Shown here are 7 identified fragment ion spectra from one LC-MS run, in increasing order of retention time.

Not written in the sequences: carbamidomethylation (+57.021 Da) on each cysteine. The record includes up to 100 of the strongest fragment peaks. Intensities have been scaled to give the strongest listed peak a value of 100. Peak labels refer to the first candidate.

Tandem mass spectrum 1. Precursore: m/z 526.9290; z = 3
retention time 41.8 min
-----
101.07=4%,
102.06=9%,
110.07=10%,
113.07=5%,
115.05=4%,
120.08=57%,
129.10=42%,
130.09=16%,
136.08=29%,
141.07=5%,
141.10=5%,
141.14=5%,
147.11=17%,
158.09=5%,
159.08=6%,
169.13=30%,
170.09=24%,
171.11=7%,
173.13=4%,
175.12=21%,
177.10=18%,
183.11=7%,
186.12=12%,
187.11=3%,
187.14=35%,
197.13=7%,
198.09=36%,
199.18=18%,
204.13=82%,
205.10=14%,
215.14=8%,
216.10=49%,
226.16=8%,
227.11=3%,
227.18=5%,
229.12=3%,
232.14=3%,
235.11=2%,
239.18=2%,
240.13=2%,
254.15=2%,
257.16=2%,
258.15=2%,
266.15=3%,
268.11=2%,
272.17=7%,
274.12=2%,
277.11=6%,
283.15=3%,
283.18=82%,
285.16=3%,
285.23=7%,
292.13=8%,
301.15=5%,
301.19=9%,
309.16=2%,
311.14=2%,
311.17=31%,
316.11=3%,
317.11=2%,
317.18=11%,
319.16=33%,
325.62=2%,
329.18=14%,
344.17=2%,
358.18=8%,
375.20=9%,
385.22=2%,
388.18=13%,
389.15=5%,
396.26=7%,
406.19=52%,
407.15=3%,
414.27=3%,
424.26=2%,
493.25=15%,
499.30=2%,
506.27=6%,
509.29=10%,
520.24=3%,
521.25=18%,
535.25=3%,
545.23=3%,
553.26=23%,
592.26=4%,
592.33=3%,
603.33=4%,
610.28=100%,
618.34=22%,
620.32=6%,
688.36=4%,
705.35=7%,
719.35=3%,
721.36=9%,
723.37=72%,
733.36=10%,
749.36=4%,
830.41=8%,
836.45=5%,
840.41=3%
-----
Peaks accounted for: 136.08 = imm(Y); 618.34 = y5; 175.12 = y1; 521.25 = b4; 493.25 = a4; 733.36 = y6; 102.06 = imm(E); 721.36 = a6; 358.18 = b3; 830.41 = y7; 620.32 = b5; 158.09 = y1-NH3; 301.15 = y5-NH3++; 749.36 = b6; 227.11 = b2-NH3; 344.17 = y2-NH3
Proposed peptide: SRNYVEPDGSLWR
Match probability: 90%
PTMs: none; Bond coverage: 7 of 12
Likely also present: GGTIIGFSDGK, charge 2, m/z 526.28; its peaks: 115.05 = b2; 147.11 = y1; 204.13 = y2; 216.10 = b3; 319.16 = y3; 329.18 = b4; 406.19 = y4; 553.26 = y5; 610.28 = y6; 723.37 = y7

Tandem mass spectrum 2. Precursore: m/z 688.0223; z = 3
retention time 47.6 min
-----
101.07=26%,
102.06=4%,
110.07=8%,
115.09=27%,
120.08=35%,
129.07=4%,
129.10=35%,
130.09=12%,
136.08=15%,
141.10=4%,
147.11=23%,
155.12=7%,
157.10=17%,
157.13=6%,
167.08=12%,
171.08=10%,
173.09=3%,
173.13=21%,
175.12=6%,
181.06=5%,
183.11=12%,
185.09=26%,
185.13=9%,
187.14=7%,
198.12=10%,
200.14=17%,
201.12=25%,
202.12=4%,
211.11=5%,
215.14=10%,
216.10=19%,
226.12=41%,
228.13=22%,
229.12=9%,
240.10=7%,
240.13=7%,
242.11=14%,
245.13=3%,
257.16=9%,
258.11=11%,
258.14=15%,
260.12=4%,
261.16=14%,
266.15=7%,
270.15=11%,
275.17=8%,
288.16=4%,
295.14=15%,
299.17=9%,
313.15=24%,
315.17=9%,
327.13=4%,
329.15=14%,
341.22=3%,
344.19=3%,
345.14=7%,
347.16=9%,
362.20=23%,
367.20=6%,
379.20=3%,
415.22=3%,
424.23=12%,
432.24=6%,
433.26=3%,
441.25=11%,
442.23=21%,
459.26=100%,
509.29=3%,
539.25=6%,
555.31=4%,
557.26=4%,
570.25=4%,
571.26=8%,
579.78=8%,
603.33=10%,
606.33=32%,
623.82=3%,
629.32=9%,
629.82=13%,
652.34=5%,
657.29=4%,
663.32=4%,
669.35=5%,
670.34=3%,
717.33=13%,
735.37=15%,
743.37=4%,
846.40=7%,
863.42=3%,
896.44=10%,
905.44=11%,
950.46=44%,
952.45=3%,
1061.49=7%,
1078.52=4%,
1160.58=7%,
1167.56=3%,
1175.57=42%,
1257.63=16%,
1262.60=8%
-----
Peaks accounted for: 459.26 = y4; 950.46 = y8; 1175.57 = y10; 226.12 = PQ internal; 129.10 = y1-H2O; 120.08 = imm(F); 606.33 = y5; 101.07 = imm(Q); 185.09 = SP internal; 201.12 = b2; 313.15 = SPQ internal; 147.11 = y1; 362.20 = y3; 228.13 = LN internal; 442.23 = b5-H2O; 173.13 = a2; 216.10 = QS internal; 200.14 = LN-CO internal; 157.10 = SP-CO internal; 295.14 = SPQ-H2O internal; 258.14 = y2-NH3; 735.37 = y6; 242.11 = STA-H2O internal; 183.11 = b2-H2O; 167.08 = SP-H2O internal; 130.09 = y1-NH3; 270.15 = b3-H2O; 258.11 = QE internal; 198.12 = PQ-CO internal; 347.16 = SSTA internal; 257.16 = y2-H2O; 315.17 = NIS internal; 185.13 = AL internal; 299.17 = ALN internal; 579.78 = y10-NH3++; 275.17 = y2; 1262.60 = y11; 240.10 = QE-H2O internal; 345.14 = SQE internal; 1061.49 = y9-NH3; 846.40 = y7-NH3; 157.13 = AL-CO internal; 669.35 = b7-H2O; 570.25 = PQSQE internal; 260.12 = STA internal; 102.06 = imm(E); 288.16 = b3; 1078.52 = y9; 555.31 = b6-H2O; 327.13 = SQE-H2O internal; 245.13 = FP internal; 863.42 = y7; 341.22 = LNI internal; 670.34 = b7-NH3; 173.09 = y3-NH3++
Proposed peptide: LSSTALNISPQSQEFPSQK
Match probability: 99%
PTMs: none; Bond coverage: 13 of 18

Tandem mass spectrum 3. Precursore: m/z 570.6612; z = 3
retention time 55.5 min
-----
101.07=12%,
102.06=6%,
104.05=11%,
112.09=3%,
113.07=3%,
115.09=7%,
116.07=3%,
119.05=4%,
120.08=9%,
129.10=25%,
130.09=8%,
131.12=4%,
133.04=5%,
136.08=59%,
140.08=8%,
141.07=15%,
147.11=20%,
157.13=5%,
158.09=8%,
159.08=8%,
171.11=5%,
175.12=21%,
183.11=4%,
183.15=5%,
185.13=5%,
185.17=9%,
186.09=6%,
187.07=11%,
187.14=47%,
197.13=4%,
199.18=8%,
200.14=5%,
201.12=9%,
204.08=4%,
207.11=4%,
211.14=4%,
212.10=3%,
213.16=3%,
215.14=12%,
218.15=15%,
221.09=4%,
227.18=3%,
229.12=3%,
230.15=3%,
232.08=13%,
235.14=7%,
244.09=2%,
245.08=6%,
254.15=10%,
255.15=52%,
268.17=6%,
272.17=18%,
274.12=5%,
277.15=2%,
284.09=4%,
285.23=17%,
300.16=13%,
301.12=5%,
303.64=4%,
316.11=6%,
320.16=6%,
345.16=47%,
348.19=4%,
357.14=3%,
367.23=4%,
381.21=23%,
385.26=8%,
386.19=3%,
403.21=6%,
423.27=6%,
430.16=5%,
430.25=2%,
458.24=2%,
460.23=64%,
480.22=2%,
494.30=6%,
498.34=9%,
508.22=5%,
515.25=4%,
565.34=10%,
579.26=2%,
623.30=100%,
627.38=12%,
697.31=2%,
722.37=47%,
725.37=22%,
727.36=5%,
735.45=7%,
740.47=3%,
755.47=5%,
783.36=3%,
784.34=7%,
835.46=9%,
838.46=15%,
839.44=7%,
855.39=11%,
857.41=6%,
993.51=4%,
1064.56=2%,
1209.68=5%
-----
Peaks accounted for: 725.37 = b8-NH3; 175.12 = y1; 627.38 = y5; 104.05 = imm(M); 498.34 = y4; 158.09 = y1-NH3; 385.26 = y3; 857.41 = b9; 102.06 = imm(E); 1209.68 = y11; 171.11 = b2; 112.09 = imm(R-NH3); 740.47 = y6
Proposed peptide: GLMAKPSGDIIELPIR
Match probability: 85%
PTMs: none; Bond coverage: 8 of 15
Likely also present: TIGQDEASAIVYGMPR, charge 3, m/z 569.95; its peaks: 215.14 = b2; 272.17 = y2; 403.21 = y3; 460.23 = y4; 515.25 = b5; 623.30 = y5; 722.37 = y6; 835.46 = y7; 1064.56 = y10

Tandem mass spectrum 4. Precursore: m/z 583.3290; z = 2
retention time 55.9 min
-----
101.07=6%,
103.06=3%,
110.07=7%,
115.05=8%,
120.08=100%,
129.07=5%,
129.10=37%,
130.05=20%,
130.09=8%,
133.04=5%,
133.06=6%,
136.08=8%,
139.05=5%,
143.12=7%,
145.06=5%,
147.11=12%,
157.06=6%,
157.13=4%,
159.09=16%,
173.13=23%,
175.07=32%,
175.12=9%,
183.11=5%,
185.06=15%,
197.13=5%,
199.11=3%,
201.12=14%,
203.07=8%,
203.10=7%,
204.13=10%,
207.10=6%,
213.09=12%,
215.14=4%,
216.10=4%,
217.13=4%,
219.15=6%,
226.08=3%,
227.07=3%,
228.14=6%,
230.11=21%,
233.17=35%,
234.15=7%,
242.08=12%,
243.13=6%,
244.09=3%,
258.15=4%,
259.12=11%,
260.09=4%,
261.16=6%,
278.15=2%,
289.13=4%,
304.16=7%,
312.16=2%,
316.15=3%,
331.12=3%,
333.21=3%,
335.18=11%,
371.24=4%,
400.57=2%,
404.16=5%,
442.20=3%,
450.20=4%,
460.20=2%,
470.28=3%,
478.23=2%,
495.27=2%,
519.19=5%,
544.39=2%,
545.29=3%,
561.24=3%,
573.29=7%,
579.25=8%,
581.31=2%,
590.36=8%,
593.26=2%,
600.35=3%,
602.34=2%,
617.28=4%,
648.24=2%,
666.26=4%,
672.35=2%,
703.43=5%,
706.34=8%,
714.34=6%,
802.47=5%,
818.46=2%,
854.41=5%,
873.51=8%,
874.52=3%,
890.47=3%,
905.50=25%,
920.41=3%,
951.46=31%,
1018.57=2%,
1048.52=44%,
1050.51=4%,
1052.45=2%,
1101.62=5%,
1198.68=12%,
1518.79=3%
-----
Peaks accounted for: 120.08 = imm(F); 129.10 = y1-H2O; 233.17 = a2; 905.50 = y9; 147.11 = y1; 130.09 = y1-NH3; 590.36 = y6; 234.15 = y2; 261.16 = b2; 703.43 = y7; 258.15 = ISG internal; 316.15 = LSD internal; 333.21 = y3; 818.46 = y8; 1018.57 = y10
Proposed peptide: FLSDISGLVSK
Match probability: 99%
PTMs: none; Bond coverage: 8 of 10

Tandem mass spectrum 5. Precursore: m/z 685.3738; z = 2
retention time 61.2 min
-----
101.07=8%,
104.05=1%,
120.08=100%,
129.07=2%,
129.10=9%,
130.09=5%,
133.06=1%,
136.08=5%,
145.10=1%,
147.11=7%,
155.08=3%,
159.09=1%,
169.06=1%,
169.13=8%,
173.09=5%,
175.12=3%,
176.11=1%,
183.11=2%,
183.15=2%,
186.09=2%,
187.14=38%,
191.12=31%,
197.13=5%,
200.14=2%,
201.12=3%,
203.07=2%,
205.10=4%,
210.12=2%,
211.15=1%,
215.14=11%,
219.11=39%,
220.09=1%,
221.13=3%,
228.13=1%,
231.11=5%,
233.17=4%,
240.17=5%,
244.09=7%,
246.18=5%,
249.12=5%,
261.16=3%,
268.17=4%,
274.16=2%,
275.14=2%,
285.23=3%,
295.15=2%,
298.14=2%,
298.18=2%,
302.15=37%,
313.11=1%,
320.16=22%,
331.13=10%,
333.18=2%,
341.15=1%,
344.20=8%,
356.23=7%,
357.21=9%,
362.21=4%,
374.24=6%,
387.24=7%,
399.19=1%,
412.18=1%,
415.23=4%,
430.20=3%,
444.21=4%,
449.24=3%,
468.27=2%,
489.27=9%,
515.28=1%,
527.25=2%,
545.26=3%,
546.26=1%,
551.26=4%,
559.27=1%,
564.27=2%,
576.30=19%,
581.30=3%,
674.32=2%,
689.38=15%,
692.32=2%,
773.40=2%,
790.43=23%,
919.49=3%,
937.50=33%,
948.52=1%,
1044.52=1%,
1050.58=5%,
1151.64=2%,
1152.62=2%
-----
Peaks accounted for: 120.08 = imm(F); 219.11 = b2; 187.14 = TI-CO internal; 302.15 = b3-H2O; 937.50 = y8; 191.12 = a2; 790.43 = y7; 320.16 = b3; 576.30 = y5; 689.38 = y6; 215.14 = TI internal; 331.13 = SDQ internal; 357.21 = y3-NH3; 129.10 = y1-H2O; 489.27 = y4; 344.20 = TIF-H2O internal; 101.07 = imm(Q); 147.11 = y1; 244.09 = DQ internal; 356.23 = y3-H2O; 374.24 = y3; 173.09 = AT internal; 246.18 = y2; 231.11 = FT-H2O internal; 130.09 = y1-NH3; 1050.58 = y9; 249.12 = FT internal; 197.13 = TI-H2O internal; 233.17 = IF-CO internal; 444.21 = LSDQ internal; 415.23 = b4-H2O; 362.21 = TIF internal; 919.49 = y8-H2O; 221.13 = FT-CO internal; 201.12 = LS internal; 261.16 = IF internal; 430.20 = SDQV internal; 449.24 = FTLS internal; 155.08 = AT-H2O internal; 203.07 = SD internal; 200.14 = QV-CO internal; 1151.64 = y10; 183.11 = LS-H2O internal; 313.11 = SDQ-H2O internal; 559.27 = y5-NH3; 145.10 = AT-CO internal; 228.13 = QV internal
Proposed peptide: FATIFTLSDQVK
Match probability: 99%
PTMs: none; Bond coverage: 10 of 11

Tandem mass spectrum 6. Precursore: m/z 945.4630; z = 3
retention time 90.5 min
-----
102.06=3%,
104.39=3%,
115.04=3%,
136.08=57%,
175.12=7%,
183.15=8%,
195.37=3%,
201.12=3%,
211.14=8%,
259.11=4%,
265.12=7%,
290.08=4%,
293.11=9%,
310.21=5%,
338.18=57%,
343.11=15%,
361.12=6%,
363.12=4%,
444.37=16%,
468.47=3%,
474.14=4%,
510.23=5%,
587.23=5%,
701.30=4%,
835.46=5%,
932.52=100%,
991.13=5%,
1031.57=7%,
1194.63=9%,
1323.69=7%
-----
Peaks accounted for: 932.52 = y8; 136.08 = imm(Y); 338.18 = y2; 343.11 = b3-H2O; 1194.63 = y10; 293.11 = EY internal; 183.15 = PL-CO internal; 211.14 = PL internal; 1031.57 = y9; 1323.69 = y11; 175.12 = y1; 265.12 = EY-CO internal; 361.12 = b3; 310.21 = VPL internal; 510.23 = y4; 835.46 = y7; 587.23 = b5-H2O; 363.12 = CAM internal; 474.14 = b4-H2O; 290.08 = b2; 102.06 = a1
Proposed peptide: ECAMLLDTATLEYEYVPLVLGDYR
Match probability: 90%
PTMs: only the fixed ones; Bond coverage: 10 of 23

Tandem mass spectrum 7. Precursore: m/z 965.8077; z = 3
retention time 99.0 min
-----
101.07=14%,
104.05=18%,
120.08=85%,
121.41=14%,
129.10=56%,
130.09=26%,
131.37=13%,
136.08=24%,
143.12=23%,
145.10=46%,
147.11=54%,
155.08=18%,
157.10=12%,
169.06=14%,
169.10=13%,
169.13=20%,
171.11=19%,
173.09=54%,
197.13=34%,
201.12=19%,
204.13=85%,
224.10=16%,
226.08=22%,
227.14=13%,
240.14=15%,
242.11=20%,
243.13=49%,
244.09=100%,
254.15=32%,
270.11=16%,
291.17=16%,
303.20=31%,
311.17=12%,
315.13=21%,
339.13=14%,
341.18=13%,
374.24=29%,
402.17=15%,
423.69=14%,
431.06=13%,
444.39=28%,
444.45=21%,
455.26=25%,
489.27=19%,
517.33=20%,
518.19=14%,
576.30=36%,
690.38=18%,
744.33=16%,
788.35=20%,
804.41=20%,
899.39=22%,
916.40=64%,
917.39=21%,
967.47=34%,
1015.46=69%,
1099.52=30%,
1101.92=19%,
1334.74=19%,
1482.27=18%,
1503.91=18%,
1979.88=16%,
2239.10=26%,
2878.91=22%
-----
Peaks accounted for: 244.09 = QD internal; 204.13 = y2; 1015.46 = b11; 916.40 = b10; 129.10 = y1-H2O; 147.11 = y1; 173.09 = b2; 243.13 = IE internal; 145.10 = a2; 576.30 = y6; 967.47 = y9; 254.15 = b3-H2O; 303.20 = y3; 374.24 = y4; 130.09 = y1-NH3; 136.08 = imm(Y); 143.12 = AV-CO internal; 899.39 = b10-NH3; 315.13 = QDA internal; 788.35 = b8; 804.41 = y8; 171.11 = AV internal; 489.27 = y5; 201.12 = IS internal; 155.08 = b2-H2O; 104.05 = imm(M); 101.07 = imm(Q); 157.10 = VG internal
Proposed peptide: TAVQDASDGAVIEIANELMYDISDAVGK
Match probability: 90%
PTMs: none; Bond coverage: 12 of 27

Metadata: Conditions of this sample: material: cell pellet. The protease here was trypsin. Instrument | Q Exactive.